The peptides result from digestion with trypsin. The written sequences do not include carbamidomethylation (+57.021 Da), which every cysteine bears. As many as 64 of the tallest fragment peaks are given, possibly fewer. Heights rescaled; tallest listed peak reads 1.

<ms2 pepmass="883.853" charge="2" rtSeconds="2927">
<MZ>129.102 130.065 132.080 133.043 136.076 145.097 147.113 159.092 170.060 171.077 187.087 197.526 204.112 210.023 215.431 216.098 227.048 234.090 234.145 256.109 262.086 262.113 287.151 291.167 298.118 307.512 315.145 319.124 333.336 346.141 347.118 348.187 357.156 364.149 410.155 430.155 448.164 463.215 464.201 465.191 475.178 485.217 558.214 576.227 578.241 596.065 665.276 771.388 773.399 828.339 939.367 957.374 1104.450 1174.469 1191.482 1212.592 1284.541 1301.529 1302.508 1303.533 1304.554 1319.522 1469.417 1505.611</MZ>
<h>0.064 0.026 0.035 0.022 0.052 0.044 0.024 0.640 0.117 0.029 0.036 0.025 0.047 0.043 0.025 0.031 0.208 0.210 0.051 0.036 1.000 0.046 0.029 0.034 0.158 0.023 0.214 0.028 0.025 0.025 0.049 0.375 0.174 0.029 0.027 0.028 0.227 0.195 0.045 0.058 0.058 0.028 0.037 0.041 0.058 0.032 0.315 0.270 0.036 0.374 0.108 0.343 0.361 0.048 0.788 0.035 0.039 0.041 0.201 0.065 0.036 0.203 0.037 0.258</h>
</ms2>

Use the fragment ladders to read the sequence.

Neutral precursor mass: 1765.691 Da, from m/z 883.853 at charge 2+.

The y-ion series, read from the C-terminus, with a start of 19.018 (water plus a proton):
y1 147.113: +128.095 = K
y2 234.145: +87.032 = S
y3 291.167: +57.022 = G
y4 348.187: +57.020 = G
y5 463.215: +115.028 = D
y6 578.241: +115.026 = D
y7 665.276: +87.035 = S
y8 828.339: +163.063 = Y
y9 957.374: +129.035 = E
y10 1104.450: +147.076 = F
y11 1191.482: +87.032 = S
y13 1505.611: +314.129 = maybe Q + W; order not shown
Remaining mass between the last y ion and MH+: 261.09 = maybe C(+57.02) + T, or M(+15.99) + N; order not shown

For the b series, read from the N-terminus and start from a proton (1.007):
b2 262.086: +261.079 = maybe C(+57.02) + T, or M(+15.99) + N; order not shown
b3 448.164: +186.078 = W
b4 576.227: +128.063 = Q
b? 939.367: +363.140 = an open gap

Together the steps give <261.079>WQSFEYSDDGGSK, with each open stretch written as its mass.

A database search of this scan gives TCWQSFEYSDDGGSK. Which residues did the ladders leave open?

TC[Carbamidomethyl] accounts for the 261.079 gap (calc. 261.078).
Whole peptide: calculated 1765.689 Da, measured 1765.691.

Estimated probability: 99%
Assignments:
mz,ion
147.113,y1+
234.145,y2+
291.167,y3+
348.187,y4+
463.215,y5+
578.241,y6+
665.276,y7+
828.339,y8+
957.374,y9+
1104.450,y10+
1191.482,y11+
1505.611,y13+
262.086,b2+
448.164,b3+
576.227,b4+
939.367,b7+
129.102,y1-H2O+
1301.529,y12-H2O+
1302.508,y12-NH3+
430.155,b3-H2O+
558.214,b4-H2O+
234.090,a2+
216.098,QS internal
287.151,WQ-CO internal
315.145,WQ internal
319.124,CW-CO internal
346.141,SFE-H2O internal
347.118,CW internal
364.149,SFE internal
475.178,CWQ internal
133.043,C(cam) immonium
136.076,Y immonium
159.092,W immonium